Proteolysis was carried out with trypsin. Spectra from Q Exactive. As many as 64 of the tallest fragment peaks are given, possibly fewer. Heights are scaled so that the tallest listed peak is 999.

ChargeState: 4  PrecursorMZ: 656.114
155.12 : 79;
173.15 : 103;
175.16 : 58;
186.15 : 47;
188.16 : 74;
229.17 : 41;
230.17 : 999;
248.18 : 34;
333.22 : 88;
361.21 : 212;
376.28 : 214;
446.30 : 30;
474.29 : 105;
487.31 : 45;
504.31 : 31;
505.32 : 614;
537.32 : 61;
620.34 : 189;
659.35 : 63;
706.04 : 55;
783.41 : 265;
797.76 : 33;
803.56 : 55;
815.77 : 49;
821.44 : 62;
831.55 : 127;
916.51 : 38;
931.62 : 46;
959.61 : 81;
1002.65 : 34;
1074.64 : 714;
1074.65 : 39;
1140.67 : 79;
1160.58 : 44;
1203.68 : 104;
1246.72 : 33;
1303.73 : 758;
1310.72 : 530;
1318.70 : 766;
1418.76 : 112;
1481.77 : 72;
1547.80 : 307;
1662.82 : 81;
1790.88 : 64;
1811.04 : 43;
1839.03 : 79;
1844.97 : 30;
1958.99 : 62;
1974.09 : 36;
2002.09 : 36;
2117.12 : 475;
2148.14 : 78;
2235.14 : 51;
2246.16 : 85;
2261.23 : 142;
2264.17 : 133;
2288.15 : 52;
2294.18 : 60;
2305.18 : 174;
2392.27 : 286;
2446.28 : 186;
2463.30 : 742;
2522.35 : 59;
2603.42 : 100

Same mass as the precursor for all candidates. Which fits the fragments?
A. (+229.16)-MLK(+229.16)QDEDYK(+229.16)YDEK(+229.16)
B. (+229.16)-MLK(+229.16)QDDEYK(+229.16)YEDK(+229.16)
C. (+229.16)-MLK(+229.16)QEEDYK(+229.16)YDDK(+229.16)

Select A ((+229.16)-MLK(+229.16)QDEDYK(+229.16)YDEK(+229.16)). In terms of matched b and y ions, the counts are 24 for A, 20 for B and 10 for C.

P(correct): 0.99
Interpreted peaks: intact tag (230.17) | a1 (333.22) | b1 (361.21) | y1 (376.28) | a2 (446.30) | b2 (474.29) | y2-H2O (487.31) | y2 (505.32) | y3 (620.34) | y4 (783.41) | a3 (803.56) | b3 (831.55) | a4 (931.62) | b4 (959.61) | b5 (1074.64) | y5 (1140.67) | b6 (1203.68) | y6 (1303.73) | b7 (1318.70) | y7 (1418.76) | b8 (1481.77) | y8 (1547.80) | y9 (1662.82) | y10 (1790.88) | a9 (1811.04) | b9 (1839.03) | a10 (1974.09) | b10 (2002.09) | b11 (2117.12) | y11 (2148.14) | b12 (2246.16) | y12 (2261.23)